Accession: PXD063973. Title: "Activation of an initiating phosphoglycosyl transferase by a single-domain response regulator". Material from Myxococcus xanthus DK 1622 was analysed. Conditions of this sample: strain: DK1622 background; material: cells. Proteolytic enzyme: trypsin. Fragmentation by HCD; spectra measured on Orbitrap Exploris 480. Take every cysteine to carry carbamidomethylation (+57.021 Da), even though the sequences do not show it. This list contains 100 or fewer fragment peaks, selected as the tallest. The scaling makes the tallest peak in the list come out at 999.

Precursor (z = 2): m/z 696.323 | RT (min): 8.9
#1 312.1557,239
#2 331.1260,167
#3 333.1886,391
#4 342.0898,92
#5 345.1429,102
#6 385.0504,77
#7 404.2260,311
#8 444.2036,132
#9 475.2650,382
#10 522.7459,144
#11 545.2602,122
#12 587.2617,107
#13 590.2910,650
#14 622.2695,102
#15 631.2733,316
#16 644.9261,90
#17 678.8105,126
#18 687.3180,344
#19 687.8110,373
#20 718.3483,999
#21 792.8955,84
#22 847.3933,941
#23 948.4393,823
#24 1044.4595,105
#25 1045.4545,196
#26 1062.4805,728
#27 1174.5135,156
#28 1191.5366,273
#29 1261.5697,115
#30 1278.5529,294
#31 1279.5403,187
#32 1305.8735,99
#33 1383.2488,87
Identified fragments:
333.1886 → y(3) +SAR
404.2260 → y(4) +A
475.2650 → y(5) +A
590.2910 → y(6) +D
718.3483 → y(7) +Q
847.3933 → y(8) +E
948.4393 → y(9) +T
1062.4805 → y(10) +N
1191.5366 → y(11) +E
1278.5529 → y(12) +S
444.2036 → b(4)
545.2602 → b(5) +T
1044.4595 → y(10)-H2O
1045.4545 → y(10)-NH3
522.7459 → y(10)-H2O 2+
1174.5135 → y(11)-NH3
587.2617 → y(11)-H2O 2+
631.2733 → y(12)-NH3 2+
312.1557 → b(3)-H2O
687.3180 → p-H2O 2+
687.8110 → p-NH3 2+
331.1260 → internal SEN
345.1429 → internal ENT
Proposed sequence: LSENTEQDAASAR
Confidence: 0.99
Elemental formula: C54H90N18O25 | Monoisotopic mass: 1390.6325 Da | Bonds covered: 10 of 12 | Protein match: SEC-C motif domain protein (MXAN_5551, Q1D0Y3) | Position in protein: 109-121 | Precursor neutral mass: 1390.631 Da